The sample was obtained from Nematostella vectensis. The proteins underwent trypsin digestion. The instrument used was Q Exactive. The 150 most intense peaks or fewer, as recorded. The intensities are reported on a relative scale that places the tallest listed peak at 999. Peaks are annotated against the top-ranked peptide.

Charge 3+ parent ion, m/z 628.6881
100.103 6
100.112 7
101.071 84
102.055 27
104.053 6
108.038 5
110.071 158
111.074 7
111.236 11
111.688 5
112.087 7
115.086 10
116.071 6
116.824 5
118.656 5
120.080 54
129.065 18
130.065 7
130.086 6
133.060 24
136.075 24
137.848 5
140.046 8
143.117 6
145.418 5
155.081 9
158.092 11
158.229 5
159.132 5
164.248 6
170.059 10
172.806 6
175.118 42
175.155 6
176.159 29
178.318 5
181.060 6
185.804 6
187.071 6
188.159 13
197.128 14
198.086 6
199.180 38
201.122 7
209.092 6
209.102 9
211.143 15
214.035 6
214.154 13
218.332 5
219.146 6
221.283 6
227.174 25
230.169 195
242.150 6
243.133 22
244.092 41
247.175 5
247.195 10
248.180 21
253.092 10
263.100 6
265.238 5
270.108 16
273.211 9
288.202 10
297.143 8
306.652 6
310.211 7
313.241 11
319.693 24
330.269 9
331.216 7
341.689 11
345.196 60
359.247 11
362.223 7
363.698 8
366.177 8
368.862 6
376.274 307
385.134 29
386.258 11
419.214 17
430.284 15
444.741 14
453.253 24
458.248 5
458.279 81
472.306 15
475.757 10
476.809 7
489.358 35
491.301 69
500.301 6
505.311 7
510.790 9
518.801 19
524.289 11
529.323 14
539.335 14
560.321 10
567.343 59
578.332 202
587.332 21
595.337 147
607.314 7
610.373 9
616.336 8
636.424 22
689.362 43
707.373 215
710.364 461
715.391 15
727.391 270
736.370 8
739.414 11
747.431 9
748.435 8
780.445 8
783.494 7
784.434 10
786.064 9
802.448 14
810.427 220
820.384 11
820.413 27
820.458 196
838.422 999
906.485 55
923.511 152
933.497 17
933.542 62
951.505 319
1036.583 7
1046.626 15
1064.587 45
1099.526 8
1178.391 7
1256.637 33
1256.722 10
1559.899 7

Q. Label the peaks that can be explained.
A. y1 376.274; y2 491.301; y3 578.332; y4 707.373; y5 820.458; y6 933.542; y7 1046.626; b1 345.196; b2 458.279; b3 595.337; b4 710.364; b5 838.422; b6 951.505; b7 1064.587; y1-NH3 359.247; y3-H2O 560.321; y4-H2O 689.362; y5-H2O 802.448; b5-H2O 820.413; b6-H2O 933.497; b7-NH3^2 524.289; a2 430.284; a3 567.343; a5 810.427; a6 923.511; internal-LL-CO 199.180; internal-QL-CO 214.154; internal-LL 227.174; internal-QL 242.150; internal-LE 243.133; internal-DQ 244.092; internal-HD 253.092; internal-LHD 366.177; imm Q 101.071; imm E 102.055; imm H 110.071; intact tag 230.169; imm H isotope 111.074

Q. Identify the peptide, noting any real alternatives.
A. (+229.16)-DLHDQLLLESN(+0.98)K(+229.16)
Chance of being right: 0.99

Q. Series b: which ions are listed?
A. b1, b2, b3, b4, b5, b6 and b7.